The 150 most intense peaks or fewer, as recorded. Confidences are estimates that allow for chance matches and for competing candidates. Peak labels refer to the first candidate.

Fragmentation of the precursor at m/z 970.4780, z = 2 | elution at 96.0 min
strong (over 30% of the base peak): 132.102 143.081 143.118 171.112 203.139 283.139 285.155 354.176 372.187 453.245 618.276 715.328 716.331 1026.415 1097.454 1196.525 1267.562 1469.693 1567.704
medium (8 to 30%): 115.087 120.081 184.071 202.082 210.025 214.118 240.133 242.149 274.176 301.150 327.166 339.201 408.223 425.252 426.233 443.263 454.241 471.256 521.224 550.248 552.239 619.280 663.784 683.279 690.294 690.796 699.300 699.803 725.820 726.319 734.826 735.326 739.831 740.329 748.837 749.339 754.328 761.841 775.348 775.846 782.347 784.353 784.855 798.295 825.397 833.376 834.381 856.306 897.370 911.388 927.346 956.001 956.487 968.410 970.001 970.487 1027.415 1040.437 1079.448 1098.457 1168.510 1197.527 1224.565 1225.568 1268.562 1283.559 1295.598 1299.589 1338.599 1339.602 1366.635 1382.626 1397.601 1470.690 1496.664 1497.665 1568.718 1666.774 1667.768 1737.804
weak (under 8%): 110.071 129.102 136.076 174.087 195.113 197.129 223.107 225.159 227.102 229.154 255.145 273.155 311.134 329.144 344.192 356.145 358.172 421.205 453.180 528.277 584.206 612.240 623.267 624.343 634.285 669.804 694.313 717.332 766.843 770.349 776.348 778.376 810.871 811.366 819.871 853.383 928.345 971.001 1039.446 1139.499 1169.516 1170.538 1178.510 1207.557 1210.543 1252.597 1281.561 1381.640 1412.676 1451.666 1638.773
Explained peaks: 132.102 (y(1)), 203.139 (y(2)), 274.176 (y(3)), 1170.538 (y(11)), 1299.589 (y(12)), 1412.676 (y(13)), 1469.693 (y(14)), 171.112 (b(2)), 285.155 (b(3)), 372.187 (b(4)), 471.256 (b(5)), 528.277 (b(6)), 1252.597 (b(12)), 1381.640 (b(13)), 1496.664 (b(14)), 748.837 (b(14)(2+)), 1567.704 (b(15)), 784.353 (b(15)(2+)), 1666.774 (b(16)), 1737.804 (b(17)), 354.176 (b(4)-H2O), 453.245 (b(5)-H2O), 739.831 (b(14)-H2O(2+)), 740.329 (b(14)-NH3(2+)), 775.348 (b(15)-H2O(2+)), 775.846 (b(15)-NH3(2+)), 143.118 (a(2)), 344.192 (a(4)), 443.263 (a(5)), 1638.773 (a(16)), 242.149 (AVA internal), 283.139 (VNS-H2O internal), 301.150 (VNS internal), 358.172 (NSVG internal), 110.071 (imm. H), 749.339 (b(14)(2+) iso1), 776.348 (b(15)-NH3(2+) iso1), 784.855 (b(15)(2+) iso1), 1470.690 (y(14) iso1), 1497.665 (b(14) iso1), 1568.718 (b(15) iso1), 1667.768 (b(16) iso1)
Call: AVNSVGLEDVMHEDAVAAL (very high, 99%)
Calculated mass: 1938.9357 Da
Mass error: +3.0 ppm
Backbone bonds with an ion: 14 of 18
Protein: Disks large homolog 4 (DLG4, P78352)
Protein positions: 214-232
Species: Homo sapiens
Order taken from the database: A1-V2, D9-H12
Likely interfering peptide: NFGQKEEPFFPPPEEF [z=2] - 521.224 (y(4)), 618.276 (y(5)), 715.328 (y(6)), 833.376 (b(7)), 1224.565 (b(10))

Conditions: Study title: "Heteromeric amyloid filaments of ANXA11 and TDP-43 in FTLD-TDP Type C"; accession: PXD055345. The specimen is from Homo sapiens. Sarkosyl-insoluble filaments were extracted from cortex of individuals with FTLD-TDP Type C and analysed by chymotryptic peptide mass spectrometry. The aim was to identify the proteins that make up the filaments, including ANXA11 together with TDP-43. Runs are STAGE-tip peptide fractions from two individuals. The sample: material: prefrontal cortex, sarkosyl-insoluble filament extract; clinical group: FTLD-TDP type C; extract: sarkosyl-insoluble, chymotrypsin digest; fraction: 2. Proteins were cut into peptides with chymotrypsin. The instrument in this experiment was Q Exactive Plus; ions were fragmented by HCD.